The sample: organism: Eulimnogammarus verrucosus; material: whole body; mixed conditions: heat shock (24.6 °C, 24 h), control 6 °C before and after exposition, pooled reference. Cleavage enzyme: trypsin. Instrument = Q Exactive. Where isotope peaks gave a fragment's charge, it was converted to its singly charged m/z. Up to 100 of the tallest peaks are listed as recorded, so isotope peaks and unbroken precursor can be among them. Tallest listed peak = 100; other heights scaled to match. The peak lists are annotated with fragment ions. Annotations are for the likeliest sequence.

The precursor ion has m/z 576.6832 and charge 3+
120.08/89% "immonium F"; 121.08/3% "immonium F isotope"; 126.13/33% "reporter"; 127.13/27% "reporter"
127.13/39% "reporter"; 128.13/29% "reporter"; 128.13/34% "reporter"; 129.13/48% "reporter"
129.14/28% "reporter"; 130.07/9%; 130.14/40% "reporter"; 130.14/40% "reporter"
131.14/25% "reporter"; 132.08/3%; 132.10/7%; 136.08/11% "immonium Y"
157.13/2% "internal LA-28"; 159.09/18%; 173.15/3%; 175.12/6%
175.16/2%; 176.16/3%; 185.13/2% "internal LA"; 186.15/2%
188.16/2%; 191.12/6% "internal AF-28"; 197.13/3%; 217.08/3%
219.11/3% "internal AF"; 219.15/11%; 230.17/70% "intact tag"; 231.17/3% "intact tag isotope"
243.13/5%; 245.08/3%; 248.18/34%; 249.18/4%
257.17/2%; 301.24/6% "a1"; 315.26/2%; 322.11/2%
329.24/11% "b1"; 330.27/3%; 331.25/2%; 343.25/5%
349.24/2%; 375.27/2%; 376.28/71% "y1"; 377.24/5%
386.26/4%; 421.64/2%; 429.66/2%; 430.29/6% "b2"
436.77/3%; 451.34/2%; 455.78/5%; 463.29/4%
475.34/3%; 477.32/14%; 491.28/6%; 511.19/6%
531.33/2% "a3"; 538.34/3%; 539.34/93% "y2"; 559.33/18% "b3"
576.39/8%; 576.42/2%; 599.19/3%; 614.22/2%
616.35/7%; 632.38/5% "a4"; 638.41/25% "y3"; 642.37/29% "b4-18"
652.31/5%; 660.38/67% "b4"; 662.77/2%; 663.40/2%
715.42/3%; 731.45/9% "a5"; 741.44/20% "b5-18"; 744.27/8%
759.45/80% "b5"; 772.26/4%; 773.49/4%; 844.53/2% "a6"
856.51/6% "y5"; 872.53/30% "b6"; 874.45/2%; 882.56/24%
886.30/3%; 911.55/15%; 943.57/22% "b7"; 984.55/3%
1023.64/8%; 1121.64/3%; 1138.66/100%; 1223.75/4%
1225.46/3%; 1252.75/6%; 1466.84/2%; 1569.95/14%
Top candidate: (tmt)-VTETVLAFVYK(tmt)
Confidence: high
Runners-up: n/a
Mods: a TMT 6/10/11-plex tag on the N-terminus and a TMT 6/10/11-plex tag on K11 | Theoretical neutral mass: 1727.0275 Da | Precursor mass error: +0.2 ppm | Matched intensity: 70% | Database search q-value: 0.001